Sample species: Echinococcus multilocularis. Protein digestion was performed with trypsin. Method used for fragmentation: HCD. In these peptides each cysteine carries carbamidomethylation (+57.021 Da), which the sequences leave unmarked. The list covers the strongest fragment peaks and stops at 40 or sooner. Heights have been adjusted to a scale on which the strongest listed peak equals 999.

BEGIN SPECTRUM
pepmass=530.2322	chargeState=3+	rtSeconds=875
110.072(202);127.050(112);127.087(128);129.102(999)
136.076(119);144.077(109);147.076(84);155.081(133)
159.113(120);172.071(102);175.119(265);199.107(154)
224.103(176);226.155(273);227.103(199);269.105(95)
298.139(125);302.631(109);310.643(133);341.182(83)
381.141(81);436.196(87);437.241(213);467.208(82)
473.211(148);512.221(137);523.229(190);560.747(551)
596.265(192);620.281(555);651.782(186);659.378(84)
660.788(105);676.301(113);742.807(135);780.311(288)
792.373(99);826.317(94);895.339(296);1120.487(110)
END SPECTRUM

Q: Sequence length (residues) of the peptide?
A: A total of 14 residues.

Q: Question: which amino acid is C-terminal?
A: R = arginine.

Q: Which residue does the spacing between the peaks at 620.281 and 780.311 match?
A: The observed gap, 160.030, agrees with the residue mass of cysteine (C) with carbamidomethylation, 160.031.

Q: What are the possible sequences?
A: NGPEAPKDCPSTCR
Confidence: 0.99

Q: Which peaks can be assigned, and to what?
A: int(GP-CO) = 127.087, a(2) = 144.077, int(GP) = 155.081, b(2) = 172.071, y(1) = 175.119, int(PE-CO) = 199.107, int(PK) = 226.155, int(PE) = 227.103, int(PEA) = 298.139, y(5)++ = 310.643, int(PKD) = 341.182, b(4)-NH3 = 381.141, y(3) = 436.196, y(12)+++ = 473.211, y(8)++ = 512.221, y(4) = 523.229, y(9)++ = 560.747, y(10)++ = 596.265, y(5) = 620.281, y(11)-H2O++ = 651.782, y(11)++ = 660.788, y(6) = 780.311, y(7) = 895.339, y(9) = 1120.487